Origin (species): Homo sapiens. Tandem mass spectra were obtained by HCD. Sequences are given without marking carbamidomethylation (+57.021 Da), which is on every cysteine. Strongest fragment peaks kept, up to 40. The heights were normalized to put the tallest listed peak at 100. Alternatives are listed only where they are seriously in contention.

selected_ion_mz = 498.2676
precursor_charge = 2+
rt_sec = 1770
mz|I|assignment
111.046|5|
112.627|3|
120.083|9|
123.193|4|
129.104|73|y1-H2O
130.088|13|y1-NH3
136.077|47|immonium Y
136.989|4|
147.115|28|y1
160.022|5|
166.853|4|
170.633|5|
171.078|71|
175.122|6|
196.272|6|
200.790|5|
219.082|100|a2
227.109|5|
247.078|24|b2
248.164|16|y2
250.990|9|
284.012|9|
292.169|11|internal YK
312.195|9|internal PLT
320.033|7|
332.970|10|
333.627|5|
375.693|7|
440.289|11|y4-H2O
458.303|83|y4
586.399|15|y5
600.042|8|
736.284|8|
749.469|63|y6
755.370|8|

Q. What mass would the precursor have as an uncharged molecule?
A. Applying (m/z − 1.00728) × 2 yields 994.521 Da.

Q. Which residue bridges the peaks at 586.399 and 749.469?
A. The gap comes to 163.070. The residue that fits is tyrosine (Y), residue mass 163.063.

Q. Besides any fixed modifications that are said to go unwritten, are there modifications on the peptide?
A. No, there is none to report.

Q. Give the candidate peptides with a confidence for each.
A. DMYKPLTK
Confidence: 0.99

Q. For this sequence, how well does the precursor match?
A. The calculated value is m/z 498.2652, and the resulting error is +4.9 ppm.